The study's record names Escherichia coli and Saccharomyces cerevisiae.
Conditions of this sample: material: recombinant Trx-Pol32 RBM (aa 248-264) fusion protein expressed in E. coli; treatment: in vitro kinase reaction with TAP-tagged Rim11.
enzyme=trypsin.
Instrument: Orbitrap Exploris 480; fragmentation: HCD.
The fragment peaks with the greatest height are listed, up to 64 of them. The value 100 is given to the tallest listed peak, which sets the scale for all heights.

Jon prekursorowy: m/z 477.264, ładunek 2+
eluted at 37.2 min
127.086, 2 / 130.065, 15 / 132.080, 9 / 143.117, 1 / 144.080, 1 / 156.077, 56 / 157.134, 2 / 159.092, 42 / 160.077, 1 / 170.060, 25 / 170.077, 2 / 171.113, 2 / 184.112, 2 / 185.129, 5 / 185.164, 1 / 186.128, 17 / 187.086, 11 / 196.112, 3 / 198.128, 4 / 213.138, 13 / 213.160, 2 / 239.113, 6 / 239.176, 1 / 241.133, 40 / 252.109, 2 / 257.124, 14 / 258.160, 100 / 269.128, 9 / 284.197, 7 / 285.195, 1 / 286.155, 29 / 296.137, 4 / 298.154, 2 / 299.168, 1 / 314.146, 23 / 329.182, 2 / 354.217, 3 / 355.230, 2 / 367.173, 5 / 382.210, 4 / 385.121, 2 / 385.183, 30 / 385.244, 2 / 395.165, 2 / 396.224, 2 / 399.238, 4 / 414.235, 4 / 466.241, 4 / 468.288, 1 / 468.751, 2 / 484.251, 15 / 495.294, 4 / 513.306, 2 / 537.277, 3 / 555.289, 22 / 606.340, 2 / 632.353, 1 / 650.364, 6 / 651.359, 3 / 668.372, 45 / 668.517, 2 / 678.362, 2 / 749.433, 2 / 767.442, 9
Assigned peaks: 143.117 is int. AV-CO, 156.077 is y1, 157.134 is int. LA-CO, 159.092 is imm(W), 171.113 is int. AV, 185.129 is int. LA, 185.164 is int. VL-CO, 213.160 is int. VL, 239.113 is y2-H2O, 257.124 is y2, 258.160 is a2, 284.197 is int. VLA, 286.155 is b2, 296.137 is y3-H2O, 314.146 is y3, 329.182 is int. VAGT, 367.173 is y4-H2O, 385.183 is y4, 399.238 is b3, 466.241 is y5-H2O, 468.751 is p-NH3^2, 484.251 is y5, 537.277 is y6-H2O, 555.289 is y6, 650.364 is y7-H2O, 668.372 is y7, 749.433 is y8-H2O, 767.442 is y8
Possible sequences:
* WVLAVAGTH: 99%
Chemical formula: C45H68N12O11
Theoretical neutral mass: 952.5131 Da
Backbone bonds with an ion: 8 of 8
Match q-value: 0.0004
Source protein: UDP-N-acetylmuramate--L-alanyl-gamma-D-glutamyl-meso-2,6-diaminoheptandioate ligase (mpl, P37773)
Organism: Escherichia coli